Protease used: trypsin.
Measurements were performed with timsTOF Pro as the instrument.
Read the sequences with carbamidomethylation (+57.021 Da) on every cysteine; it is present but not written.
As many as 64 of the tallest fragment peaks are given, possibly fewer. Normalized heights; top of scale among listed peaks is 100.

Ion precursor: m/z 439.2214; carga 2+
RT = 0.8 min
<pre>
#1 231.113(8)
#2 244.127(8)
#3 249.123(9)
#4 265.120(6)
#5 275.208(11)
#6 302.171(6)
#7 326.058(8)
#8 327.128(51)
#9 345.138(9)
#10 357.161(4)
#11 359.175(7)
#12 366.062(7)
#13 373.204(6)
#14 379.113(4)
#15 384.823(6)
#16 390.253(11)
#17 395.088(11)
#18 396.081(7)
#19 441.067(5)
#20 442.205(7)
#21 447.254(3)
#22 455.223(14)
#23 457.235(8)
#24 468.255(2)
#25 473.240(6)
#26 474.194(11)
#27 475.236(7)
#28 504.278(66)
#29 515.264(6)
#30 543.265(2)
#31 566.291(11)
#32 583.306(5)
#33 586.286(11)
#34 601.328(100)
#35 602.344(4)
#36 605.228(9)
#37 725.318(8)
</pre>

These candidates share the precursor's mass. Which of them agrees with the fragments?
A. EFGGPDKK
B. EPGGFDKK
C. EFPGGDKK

(C)
Matched b and y ion counts: 2 for A, 1 for B and 4 for C.

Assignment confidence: strong
Annotated peaks:
  244.127 y5-NH3²⁺
  249.123 a2
  275.208 y2
  327.128 internal PGGD
  357.161 b7-H2O²⁺
  373.204 y3-NH3
  447.254 y4
  455.223 internal PGGDK
  504.278 y5
  601.328 y6